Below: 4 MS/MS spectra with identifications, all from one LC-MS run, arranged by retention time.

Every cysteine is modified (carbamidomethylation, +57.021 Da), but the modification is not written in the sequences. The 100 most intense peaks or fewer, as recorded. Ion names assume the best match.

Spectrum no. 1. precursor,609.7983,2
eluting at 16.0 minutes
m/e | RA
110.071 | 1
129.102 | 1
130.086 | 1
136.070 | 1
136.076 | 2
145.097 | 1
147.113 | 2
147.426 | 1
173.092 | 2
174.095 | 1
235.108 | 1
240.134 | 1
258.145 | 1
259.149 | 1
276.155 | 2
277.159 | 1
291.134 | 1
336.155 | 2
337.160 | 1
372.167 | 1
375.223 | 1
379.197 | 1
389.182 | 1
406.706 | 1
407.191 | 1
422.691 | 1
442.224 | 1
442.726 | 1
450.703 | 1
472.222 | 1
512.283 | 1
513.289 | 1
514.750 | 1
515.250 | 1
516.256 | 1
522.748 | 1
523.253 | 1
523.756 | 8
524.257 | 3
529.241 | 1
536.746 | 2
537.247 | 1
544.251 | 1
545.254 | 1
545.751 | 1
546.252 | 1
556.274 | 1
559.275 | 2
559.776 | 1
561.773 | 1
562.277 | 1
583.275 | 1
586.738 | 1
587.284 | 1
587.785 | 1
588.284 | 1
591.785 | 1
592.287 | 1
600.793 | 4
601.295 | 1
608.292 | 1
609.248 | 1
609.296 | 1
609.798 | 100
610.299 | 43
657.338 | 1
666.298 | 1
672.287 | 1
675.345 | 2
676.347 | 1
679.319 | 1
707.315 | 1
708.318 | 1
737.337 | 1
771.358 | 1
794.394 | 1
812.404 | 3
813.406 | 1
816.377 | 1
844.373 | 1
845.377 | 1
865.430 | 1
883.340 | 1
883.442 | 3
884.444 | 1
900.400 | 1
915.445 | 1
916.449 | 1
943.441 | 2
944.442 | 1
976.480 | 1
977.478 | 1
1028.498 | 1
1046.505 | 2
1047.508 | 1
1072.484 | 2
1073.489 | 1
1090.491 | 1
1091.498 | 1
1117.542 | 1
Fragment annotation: 147.11 y1+, 276.16 y2+, 375.22 y3+, 512.28 y4+, 675.35 y5+, 812.40 y6+, 406.71 y6++, 883.44 y7+, 442.22 y7++, 1046.51 y8+, 523.76 y8++, 1117.54 y9+, 559.28 y9++, 173.09 b2+, 336.16 b3+, 407.19 b4+, 544.25 b5+, 707.32 b6+, 844.37 b7+, 422.69 b7++, 943.44 b8+, 472.22 b8++, 1072.48 b9+, 536.75 b9++, 129.10 y1-H2O+, 130.09 y1-NH3+, 258.15 y2-H2O+, 657.34 y5-H2O+, 794.39 y6-H2O+, 865.43 y7-H2O+, 1028.50 y8-H2O+, 514.75 y8-H2O++, 389.18 b4-H2O+, 145.10 a2+, 379.20 a4+, 516.26 a5+, 679.32 a6+, 816.38 a7+, 915.45 a8+, 600.79 precursor-H2O++, 609.80 precursor++, 235.11 int(AY), 372.17 int(YAH), 529.24 int(YHVE), 110.07 immonium H, 136.08 immonium Y, 174.10 b2+ 13C, 259.15 y2-H2O+ 13C, 277.16 y2+ 13C, 337.16 b3+ 13C, 442.73 y7++ 13C, 513.29 y4+ 13C, 515.25 y8-H2O++ 13C, 524.26 y8++ 13C, 537.25 b9++ 13C, 545.25 b5+ 13C, 559.78 y9++ 13C, 601.30 precursor-H2O++ 13C, 610.30 precursor++ 13C, 676.35 y5+ 13C, 708.32 b6+ 13C, 813.41 y6+ 13C, 845.38 b7+ 13C, 884.44 y7+ 13C, 916.45 a8+ 13C, 944.44 b8+ 13C, 1047.51 y8+ 13C, 1073.49 b9+ 13C
Putative peptide: TAYAHYHVEK 0.99
Cleavages seen: 9 of 9

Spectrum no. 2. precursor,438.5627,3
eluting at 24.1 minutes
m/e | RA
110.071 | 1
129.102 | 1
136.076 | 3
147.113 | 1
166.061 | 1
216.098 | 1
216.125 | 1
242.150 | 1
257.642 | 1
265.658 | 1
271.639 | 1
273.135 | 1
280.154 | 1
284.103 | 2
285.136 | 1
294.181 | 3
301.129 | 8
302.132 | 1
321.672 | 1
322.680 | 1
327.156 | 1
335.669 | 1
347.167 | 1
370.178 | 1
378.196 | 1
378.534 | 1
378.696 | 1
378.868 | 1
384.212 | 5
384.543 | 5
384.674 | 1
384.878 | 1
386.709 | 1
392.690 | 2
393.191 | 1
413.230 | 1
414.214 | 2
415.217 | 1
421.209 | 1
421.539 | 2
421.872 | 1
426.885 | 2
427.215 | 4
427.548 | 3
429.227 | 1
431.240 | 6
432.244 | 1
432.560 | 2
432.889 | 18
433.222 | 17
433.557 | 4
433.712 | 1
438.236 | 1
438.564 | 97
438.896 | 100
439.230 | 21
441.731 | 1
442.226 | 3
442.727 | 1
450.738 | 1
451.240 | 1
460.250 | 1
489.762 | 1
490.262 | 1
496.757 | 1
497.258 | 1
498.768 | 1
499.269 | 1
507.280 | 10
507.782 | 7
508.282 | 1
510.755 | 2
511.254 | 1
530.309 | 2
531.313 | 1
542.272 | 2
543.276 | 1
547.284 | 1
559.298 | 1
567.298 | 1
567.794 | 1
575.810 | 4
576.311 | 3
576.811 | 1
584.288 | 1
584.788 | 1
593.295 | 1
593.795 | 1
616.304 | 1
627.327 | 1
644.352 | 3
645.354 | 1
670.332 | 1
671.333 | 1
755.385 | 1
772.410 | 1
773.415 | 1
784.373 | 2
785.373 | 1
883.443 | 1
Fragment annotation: 147.11 y1+, 294.18 y2+, 431.24 y3+, 216.13 y3++, 530.31 y4+, 265.66 y4++, 644.35 y5+, 322.68 y5++, 772.41 y6+, 386.71 y6++, 450.74 y7++, 507.28 y8++, 575.81 y9++, 384.21 y9+++, 301.13 b2+, 414.21 b3+, 542.27 b4+, 271.64 b4++, 670.33 b5+, 335.67 b5++, 784.37 b6+, 392.69 b6++, 883.44 b7+, 442.23 b7++, 510.76 b8++, 584.29 b9++, 129.10 y1-H2O+, 413.23 y3-H2O+, 627.33 y5-NH3+, 755.39 y6-NH3+, 378.20 y6-NH3++, 498.77 y8-NH3++, 567.30 y9-NH3++, 327.16 b5-NH3++, 433.71 b7-NH3++, 273.14 a2+, 432.56 precursor-H2O+++, 432.89 precursor-NH3+++, 438.56 precursor+++, 242.15 int(LQ), 285.14 int(HF), 110.07 immonium H, 136.08 immonium Y, 302.13 b2+ 13C, 378.70 y6-NH3++ 13C, 384.54 y9+++ 13C, 384.88 y9+++ 13C2, 393.19 b6++ 13C, 415.22 b3+ 13C, 432.24 y3+ 13C, 433.22 precursor-NH3+++ 13C, 433.56 precursor-NH3+++ 13C2, 438.90 precursor+++ 13C, 439.23 precursor+++ 13C2, 442.73 b7++ 13C, 451.24 y7++ 13C, 499.27 y8-NH3++ 13C, 507.78 y8++ 13C, 508.28 y8++ 13C2, 511.25 b8++ 13C, 531.31 y4+ 13C, 543.28 b4+ 13C, 576.31 y9++ 13C, 576.81 y9++ 13C2, 645.35 y5+ 13C, 671.33 b5+ 13C, 773.42 y6+ 13C, 785.37 b6+ 13C
Putative peptide: YHLQQNVHFK 0.99
Cleavages seen: 9 of 9

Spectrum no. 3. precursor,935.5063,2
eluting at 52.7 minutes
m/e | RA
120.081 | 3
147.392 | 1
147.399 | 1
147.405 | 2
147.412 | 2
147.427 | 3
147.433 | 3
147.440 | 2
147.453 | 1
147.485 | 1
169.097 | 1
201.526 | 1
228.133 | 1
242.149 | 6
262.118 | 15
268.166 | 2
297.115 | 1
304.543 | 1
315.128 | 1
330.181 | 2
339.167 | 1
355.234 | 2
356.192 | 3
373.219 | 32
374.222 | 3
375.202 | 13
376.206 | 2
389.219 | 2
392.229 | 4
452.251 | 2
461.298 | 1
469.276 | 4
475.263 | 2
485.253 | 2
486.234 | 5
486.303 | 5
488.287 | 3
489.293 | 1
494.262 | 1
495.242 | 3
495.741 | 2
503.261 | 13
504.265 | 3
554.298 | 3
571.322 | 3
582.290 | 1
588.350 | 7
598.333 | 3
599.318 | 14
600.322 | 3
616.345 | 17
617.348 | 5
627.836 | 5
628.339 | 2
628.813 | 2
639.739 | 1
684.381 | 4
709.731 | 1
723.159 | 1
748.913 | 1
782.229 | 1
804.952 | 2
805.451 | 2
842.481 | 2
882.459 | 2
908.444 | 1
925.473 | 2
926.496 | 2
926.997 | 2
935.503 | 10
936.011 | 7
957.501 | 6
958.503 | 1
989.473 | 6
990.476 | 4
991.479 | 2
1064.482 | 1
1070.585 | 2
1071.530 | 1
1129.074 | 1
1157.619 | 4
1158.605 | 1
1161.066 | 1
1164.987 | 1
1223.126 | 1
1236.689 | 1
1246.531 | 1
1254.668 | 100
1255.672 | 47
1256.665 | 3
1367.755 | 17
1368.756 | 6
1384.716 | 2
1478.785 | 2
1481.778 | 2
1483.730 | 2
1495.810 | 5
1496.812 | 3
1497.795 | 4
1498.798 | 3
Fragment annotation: 373.22 y3+, 486.30 y4+, 842.48 y7+, 957.50 y8+, 1070.59 y9+, 1157.62 y10+, 1254.67 y11+, 627.84 y11++, 1367.76 y12+, 684.38 y12++, 1495.81 y13+, 804.95 y14++, 262.12 b2+, 375.20 b3+, 503.26 b4+, 616.35 b5+, 1384.72 b12+, 1497.80 b13+, 356.19 y3-NH3+, 469.28 y4-NH3+, 1478.79 y13-NH3+, 485.25 b4-H2O+, 486.23 b4-NH3+, 598.33 b5-H2O+, 599.32 b5-NH3+, 475.26 a4+, 588.35 a5+, 926.50 precursor-H2O++, 927.00 precursor-NH3++, 935.50 precursor++, 228.13 int(NL), 242.15 int(LQ), 355.23 int(LQL), 120.08 immonium F, 374.22 y3+ 13C, 376.21 b3+ 13C, 504.27 b4+ 13C, 600.32 b5-NH3+ 13C, 617.35 b5+ 13C, 628.34 y11++ 13C, 805.45 y14++ 13C, 936.01 precursor++ 13C, 958.50 y8+ 13C, 1255.67 y11+ 13C, 1256.67 y11+ 13C2, 1368.76 y12+ 13C, 1496.81 y13+ 13C, 1498.80 b13+ 13C
Putative peptide: FNLQLPSLDEQVIPTR 0.99
Cleavages seen: 10 of 15

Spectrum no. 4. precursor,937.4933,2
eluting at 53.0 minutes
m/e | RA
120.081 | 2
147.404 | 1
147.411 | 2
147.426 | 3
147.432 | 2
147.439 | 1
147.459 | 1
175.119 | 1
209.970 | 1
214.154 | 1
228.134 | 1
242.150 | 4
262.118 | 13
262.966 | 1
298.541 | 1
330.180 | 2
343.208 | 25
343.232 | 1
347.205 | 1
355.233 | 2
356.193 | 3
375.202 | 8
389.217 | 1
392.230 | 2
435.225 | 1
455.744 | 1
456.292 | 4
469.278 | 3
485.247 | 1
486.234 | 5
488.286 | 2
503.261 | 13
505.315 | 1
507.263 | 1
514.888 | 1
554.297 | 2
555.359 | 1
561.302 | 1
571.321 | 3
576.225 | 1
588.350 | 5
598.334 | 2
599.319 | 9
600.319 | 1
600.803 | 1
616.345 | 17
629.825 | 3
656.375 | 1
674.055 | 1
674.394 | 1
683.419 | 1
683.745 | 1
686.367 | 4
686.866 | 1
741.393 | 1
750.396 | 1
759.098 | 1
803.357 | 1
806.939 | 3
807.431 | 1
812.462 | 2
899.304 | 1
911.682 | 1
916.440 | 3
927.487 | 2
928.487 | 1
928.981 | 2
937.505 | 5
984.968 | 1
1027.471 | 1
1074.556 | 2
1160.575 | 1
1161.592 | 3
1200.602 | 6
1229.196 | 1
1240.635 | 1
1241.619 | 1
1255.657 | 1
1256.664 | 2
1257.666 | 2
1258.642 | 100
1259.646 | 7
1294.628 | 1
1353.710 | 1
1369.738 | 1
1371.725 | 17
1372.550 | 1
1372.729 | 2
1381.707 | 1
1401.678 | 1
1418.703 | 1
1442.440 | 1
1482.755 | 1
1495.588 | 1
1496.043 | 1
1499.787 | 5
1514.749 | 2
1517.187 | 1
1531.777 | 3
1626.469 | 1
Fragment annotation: 175.12 y1+, 343.21 y3+, 456.29 y4+, 555.36 y5+, 683.42 y6+, 812.46 y7+, 927.49 y8+, 1074.56 y9+, 1161.59 y10+, 1258.64 y11+, 629.83 y11++, 1371.73 y12+, 686.37 y12++, 1499.79 y13+, 750.40 y13++, 806.94 y14++, 262.12 b2+, 375.20 b3+, 503.26 b4+, 616.35 b5+, 1418.70 b12+, 1531.78 b13+, 1240.64 y11-H2O+, 1241.62 y11-NH3+, 1353.71 y12-H2O+, 1482.76 y13-NH3+, 741.39 y13-H2O++, 485.25 b4-H2O+, 486.23 b4-NH3+, 598.33 b5-H2O+, 599.32 b5-NH3+, 1401.68 b12-NH3+, 1514.75 b13-NH3+, 347.21 a3+, 588.35 a5+, 928.98 precursor-NH3++, 214.15 int(LQ-CO), 228.13 int(NL), 242.15 int(LQ), 355.23 int(LQL), 356.19 int(NLQ), 469.28 int(NLQL), 576.23 int(PSFDE), 120.08 immonium F, 600.32 b5-NH3+ 13C, 686.87 y12++ 13C, 928.49 y8+ 13C, 1259.65 y11+ 13C, 1372.73 y12+ 13C
Putative peptide: FNLQLPSFDEQVIPAR 0.99
Cleavages seen: 13 of 15

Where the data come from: Conditions of this sample: run type: standard. Dissociation method: HCD. Origin: chemical peptide synthesis.